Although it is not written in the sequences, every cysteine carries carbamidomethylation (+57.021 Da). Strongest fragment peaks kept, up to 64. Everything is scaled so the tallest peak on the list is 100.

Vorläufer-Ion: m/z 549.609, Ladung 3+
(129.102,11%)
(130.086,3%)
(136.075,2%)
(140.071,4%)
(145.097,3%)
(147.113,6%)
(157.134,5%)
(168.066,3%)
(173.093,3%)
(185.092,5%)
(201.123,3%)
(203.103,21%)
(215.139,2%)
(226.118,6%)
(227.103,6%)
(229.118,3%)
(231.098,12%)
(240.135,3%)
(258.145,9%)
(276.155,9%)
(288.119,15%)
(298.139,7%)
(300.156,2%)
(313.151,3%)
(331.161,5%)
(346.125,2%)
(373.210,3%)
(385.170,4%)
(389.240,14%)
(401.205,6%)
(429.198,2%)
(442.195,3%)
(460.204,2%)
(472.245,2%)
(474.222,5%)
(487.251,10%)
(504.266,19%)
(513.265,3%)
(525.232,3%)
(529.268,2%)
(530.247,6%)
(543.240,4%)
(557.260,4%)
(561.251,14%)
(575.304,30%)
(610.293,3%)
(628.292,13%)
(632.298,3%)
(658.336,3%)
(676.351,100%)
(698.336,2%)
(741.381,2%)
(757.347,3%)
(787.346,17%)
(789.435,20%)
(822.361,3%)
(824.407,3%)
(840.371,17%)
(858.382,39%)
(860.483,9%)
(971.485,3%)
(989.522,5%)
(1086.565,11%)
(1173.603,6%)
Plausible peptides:
1. TEDKSPEAITADLEK (0.99)
Elemental formula: C69H115N17O29 | Calculated mass: 1645.8047 Da | Matched intensity: 81% | Bond coverage: 13 of 14 | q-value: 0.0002 | Precursor neutral mass: 1645.805 Da | Order not fixed by the main ion series: T1-E2
Annotation:
y1 +K 147.113
y2 +E 276.155
y3 +L 389.240
y4 +D 504.266
y5 +A 575.304
y6 +T 676.351
y7 +I 789.435
y9 +EA 989.522
y10 +P 1086.565
y11 +S 1173.603
b2 +TE 231.098
b3 +D 346.125
b4 +K 474.222
b5 +S 561.251
b7 +PE 787.346
b8 +A 858.382
y1-18 129.102
y1-17 130.086
y2-18 258.145
y6-18 658.336
b5-18 543.240
b7-18(2+) 385.170
b8-18 840.371
a2 203.103
internal TA-28 145.097
internal TA 173.093
internal SP 185.092
internal DL-28 201.123
internal IT 215.139
internal PE 227.103
internal DL 229.118
internal TAD 288.119
internal PEA 298.139
internal ADL 300.156
internal DKS-18 313.151
internal DKS 331.161
internal ITAD 401.205
internal ADLE 429.198
internal EDKS 460.204

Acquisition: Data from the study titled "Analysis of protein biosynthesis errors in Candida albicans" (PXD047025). Sample organism: Candida albicans. Recorded for this sample: strain: T0; genotype: wild type; material: cells; medium: YPD; time: exponential phase (OD 1.0-1.5). Digestion: trypsin. Instrument for these spectra: Q Exactive.